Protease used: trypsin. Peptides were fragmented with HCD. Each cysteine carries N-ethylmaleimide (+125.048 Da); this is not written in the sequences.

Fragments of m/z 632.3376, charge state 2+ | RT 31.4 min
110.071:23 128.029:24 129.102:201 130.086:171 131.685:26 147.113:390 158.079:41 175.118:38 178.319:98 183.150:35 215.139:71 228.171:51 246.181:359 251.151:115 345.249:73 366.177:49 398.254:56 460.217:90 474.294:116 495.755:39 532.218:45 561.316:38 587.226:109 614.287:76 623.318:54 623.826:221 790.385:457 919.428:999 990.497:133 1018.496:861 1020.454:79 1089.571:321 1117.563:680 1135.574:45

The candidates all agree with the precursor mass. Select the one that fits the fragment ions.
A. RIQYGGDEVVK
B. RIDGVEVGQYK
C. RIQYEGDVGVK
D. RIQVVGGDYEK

A, namely RIQYGGDEVVK. Matched b and y ions per candidate: 11 for A, 2 for B, 6 for C and 3 for D.

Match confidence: confident, 99%
Assignments: 129.102 (y1-18), 130.086 (y1-17), 147.113 (y1), 228.171 (y2-18), 246.181 (y2), 345.249 (y3), 398.254 (b3), 460.217 (b8^2), 474.294 (y4), 561.316 (b4), 623.826 (parent-17^2), 790.385 (b7), 919.428 (b8), 990.497 (a9), 1018.496 (b9), 1089.571 (a10), 1117.563 (b10)